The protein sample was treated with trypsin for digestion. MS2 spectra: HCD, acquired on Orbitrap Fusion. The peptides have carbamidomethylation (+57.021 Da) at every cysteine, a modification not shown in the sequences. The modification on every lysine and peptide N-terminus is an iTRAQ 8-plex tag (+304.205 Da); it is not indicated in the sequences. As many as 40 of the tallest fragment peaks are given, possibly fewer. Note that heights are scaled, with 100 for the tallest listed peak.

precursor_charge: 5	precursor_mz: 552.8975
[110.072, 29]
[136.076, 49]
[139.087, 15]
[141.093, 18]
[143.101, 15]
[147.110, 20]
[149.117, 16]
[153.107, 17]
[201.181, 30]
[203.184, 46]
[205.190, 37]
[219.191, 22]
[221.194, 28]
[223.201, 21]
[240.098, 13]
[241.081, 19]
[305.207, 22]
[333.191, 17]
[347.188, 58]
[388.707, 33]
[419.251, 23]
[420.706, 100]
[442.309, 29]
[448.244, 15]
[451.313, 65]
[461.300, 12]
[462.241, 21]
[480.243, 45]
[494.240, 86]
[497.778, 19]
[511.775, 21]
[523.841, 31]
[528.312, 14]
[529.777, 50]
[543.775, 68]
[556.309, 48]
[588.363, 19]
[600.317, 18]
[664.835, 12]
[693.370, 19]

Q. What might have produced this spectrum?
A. NHHM[Oxidation]FVLEQEEYKK
Match probability: 0.99

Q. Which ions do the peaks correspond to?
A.
ion	m/z
imm H	110.072
imm Y	136.076
b3^2	347.188
b1	419.251
b4^2	420.706
y2^2	442.309
y1	451.313
b5^2	494.240
y3^2	523.841
a2	528.312
b6^2	543.775
b2	556.309
y4^2	588.363
b7^2	600.317
b8^2	664.835
b3	693.370